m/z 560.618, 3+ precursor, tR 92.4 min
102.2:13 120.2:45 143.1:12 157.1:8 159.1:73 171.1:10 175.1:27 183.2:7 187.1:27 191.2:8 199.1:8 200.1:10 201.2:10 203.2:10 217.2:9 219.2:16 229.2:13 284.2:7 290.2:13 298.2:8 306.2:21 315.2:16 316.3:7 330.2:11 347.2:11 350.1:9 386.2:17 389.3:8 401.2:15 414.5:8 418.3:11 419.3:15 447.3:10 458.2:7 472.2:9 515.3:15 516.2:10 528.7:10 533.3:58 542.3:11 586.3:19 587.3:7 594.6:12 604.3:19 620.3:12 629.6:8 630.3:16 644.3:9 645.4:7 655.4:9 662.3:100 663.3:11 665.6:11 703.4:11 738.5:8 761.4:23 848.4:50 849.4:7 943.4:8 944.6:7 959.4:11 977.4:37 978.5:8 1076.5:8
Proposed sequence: SVQAFAVESVENIMR
How sure: 99%
PTMs: none
Intensity explained: 63%
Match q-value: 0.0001
Measured neutral mass: 1678.832 Da
Peak labels:
y5	662.3
a2	159.1
y4 or b5	533.3
y7	848.4
F immonium	120.2
y8	977.4
y1	175.1
b2	187.1
y6	761.4
y2	306.2
b6-18	586.3
b6	604.3
b4	386.2
b3	315.2
y3	419.3
b5-18 or y4-18	515.3
y8-18	959.4
b7	703.4
y5 iso1	663.3
y5-18	644.3
y13-18^2	738.5
y1-18	157.1
b3-17	298.2
y9	1076.5
y8 iso1	978.5
y7 iso1	849.4

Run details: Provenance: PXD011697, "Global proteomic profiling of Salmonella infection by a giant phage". The sample: organism: Salmonella enterica serovar Typhimurium; material: cells; medium: M9CA medium with glucose. enzyme=trypsin. The mass spectrometer used for acquisition was Orbitrap Fusion Lumos. Fragment tolerance: 0.5 m/z.